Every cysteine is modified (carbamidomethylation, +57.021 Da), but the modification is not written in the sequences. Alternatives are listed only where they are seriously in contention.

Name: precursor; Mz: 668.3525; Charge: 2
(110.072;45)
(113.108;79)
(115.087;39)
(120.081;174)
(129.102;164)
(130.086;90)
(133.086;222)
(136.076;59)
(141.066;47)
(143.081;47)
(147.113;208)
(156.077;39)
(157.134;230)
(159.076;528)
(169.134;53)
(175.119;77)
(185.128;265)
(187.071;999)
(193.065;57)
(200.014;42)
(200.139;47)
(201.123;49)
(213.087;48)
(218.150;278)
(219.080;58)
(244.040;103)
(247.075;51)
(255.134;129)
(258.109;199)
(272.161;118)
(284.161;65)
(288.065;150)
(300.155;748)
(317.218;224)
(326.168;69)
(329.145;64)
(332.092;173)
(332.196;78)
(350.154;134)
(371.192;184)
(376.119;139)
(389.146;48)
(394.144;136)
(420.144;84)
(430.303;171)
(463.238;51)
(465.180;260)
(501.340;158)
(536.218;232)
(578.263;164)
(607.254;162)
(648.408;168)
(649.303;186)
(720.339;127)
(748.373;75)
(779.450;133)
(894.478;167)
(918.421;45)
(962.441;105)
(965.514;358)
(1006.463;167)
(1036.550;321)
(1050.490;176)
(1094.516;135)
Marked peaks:
115.09	internal AA-28
120.08	imm. F
129.10	y1-18
130.09	y1-17
143.08	internal AA
147.11	y1
157.13	internal AL-28
159.08	a2
185.13	internal AL
187.07	b2
200.14	y2-18
201.12	y2-17
218.15	y2
219.08	internal DM-28
247.08	internal DM
258.11	internal AAD
272.16	a3
300.16	b3
317.22	y3
332.20	internal FAL
350.15	internal MFA
371.19	b4
389.15	internal AADM
394.14	internal DMF
430.30	y4
463.24	internal MFAL
465.18	internal ADMF
501.34	y5
648.41	y6
779.45	y7
894.48	y8
965.51	y9
1036.55	y10
Best hit: DALAADMFALVAK (prob. 0.99)
Chemical formula: C60H98N14O18S
Precursor error: +0.0 ppm
Intensity explained: 67%
Bonds covered: 11 of 12
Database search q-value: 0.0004
Measured neutral mass: 1334.690 Da

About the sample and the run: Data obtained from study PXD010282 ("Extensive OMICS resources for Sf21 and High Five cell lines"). Species listed for the study: Spodoptera frugiperda and Trichoplusia ni. The protein sample was treated with trypsin for digestion. Fragments with a clear isotope pattern were recalculated as singly charged ions.